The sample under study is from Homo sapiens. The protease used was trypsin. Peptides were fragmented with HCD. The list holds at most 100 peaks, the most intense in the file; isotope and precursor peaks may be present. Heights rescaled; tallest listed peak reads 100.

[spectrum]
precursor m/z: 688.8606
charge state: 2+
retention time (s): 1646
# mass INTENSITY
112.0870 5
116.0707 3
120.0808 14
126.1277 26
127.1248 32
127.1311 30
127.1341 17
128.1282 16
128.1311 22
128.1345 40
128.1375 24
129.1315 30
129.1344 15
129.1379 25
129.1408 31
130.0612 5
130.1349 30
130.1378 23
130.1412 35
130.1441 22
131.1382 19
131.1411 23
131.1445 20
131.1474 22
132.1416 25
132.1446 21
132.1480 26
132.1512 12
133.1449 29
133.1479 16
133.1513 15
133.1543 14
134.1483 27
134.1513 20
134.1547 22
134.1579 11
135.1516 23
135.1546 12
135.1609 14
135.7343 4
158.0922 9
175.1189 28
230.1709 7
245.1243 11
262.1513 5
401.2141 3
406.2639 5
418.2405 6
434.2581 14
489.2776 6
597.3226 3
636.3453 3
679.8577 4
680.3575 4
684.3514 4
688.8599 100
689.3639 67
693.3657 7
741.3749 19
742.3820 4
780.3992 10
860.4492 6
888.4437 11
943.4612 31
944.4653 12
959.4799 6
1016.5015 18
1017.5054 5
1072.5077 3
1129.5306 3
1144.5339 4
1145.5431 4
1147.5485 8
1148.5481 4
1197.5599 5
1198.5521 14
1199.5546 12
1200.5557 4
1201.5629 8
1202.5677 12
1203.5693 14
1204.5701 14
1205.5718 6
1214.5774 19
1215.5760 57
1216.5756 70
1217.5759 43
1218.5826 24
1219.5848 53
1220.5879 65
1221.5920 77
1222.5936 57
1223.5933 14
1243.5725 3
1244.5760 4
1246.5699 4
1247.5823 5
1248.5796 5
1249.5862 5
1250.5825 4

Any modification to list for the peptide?
Yes; a TMTpro tag on the N-terminus.

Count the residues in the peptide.
Its length is 10 residues.

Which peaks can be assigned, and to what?
Imm-R-NH3 at 112.0870, Imm-F at 120.0808, reporter at 126.1277, reporter at 127.1248, reporter at 127.1311, reporter at 127.1341, reporter at 128.1282, reporter at 128.1311, reporter at 128.1345, reporter at 128.1375, reporter at 129.1315, reporter at 129.1344, reporter at 129.1379, reporter at 129.1408, reporter at 130.1349, reporter at 130.1378, reporter at 130.1412, reporter at 130.1441, reporter at 131.1382, reporter at 131.1411, reporter at 131.1445, reporter at 131.1474, reporter at 132.1416, reporter at 132.1446, reporter at 132.1480, reporter at 132.1512, reporter at 133.1449, reporter at 133.1479, reporter at 133.1513, reporter at 133.1543, reporter at 134.1483, reporter at 134.1513, reporter at 134.1547, reporter at 134.1579, reporter at 135.1516, reporter at 135.1546, reporter at 135.1609, y1-NH3 at 158.0922, y1 at 175.1189, y2-NH3 at 245.1243, y2 at 262.1513, y4-NH3 at 401.2141, a1 at 406.2639, y4 at 418.2405, b1 at 434.2581, y5 at 489.2776, b2 at 597.3226, y6 at 636.3453, precursor-H2O++ at 679.8577, precursor-H2O++ isotope at 680.3575, b3 at 684.3514, precursor++ at 688.8599, precursor++ isotope at 689.3639, y7 at 693.3657, b4 at 741.3749, b4 isotope at 742.3820, y8 at 780.3992, a5 at 860.4492, b5 at 888.4437, y9 at 943.4612, y9 isotope at 944.4653, b6 at 959.4799, b7 at 1016.5015, b7 isotope at 1017.5054

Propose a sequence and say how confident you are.
[TMTpro]-EYSGFAGVSR
Reliability: very high
Other contenders: -